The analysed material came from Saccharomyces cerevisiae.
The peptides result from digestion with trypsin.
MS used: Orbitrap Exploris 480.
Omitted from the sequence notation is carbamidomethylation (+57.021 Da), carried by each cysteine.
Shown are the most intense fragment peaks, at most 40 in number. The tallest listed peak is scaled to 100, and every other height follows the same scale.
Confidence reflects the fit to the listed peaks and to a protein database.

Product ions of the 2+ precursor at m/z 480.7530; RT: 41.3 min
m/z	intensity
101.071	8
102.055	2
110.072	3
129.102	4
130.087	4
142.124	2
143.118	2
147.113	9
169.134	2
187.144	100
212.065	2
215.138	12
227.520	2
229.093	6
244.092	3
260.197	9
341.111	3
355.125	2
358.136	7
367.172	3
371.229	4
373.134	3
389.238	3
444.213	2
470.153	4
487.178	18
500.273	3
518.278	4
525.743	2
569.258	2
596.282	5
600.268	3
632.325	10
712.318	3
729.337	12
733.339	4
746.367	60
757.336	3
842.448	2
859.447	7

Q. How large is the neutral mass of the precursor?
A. The expression (m/z − 1.00728) × 2 evaluates to 959.491 Da.

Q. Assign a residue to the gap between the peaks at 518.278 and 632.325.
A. Observed 114.047, residue mass 114.043, matched to asparagine (N).

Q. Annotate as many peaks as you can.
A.
  147.113 y1
  260.197 y2
  389.238 y3
  518.278 y4
  632.325 y5
  746.367 y6
  859.447 y7
  215.138 b2
  129.102 y1-H2O
  130.087 y1-NH3
  371.229 y3-H2O
  500.273 y4-H2O
  729.337 y6-NH3
  187.144 a2
  229.093 internal-NN
  244.092 internal-NE
  355.125 internal-NEE-H2O
  358.136 internal-NNE
  373.134 internal-NEE
  487.178 internal-NNEE
  102.055 Imm-E

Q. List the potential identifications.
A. TLNNEEIK
Reliability: firm

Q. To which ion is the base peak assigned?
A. The peak at m/z 187.144 is assigned to a2, which represents the first 2 residues (TL), charge 1+, minus CO.

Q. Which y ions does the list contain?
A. y1, y2, y3, y4, y5, y6 and y7.

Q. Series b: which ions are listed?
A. b2.

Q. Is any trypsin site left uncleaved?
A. The peptide contains none.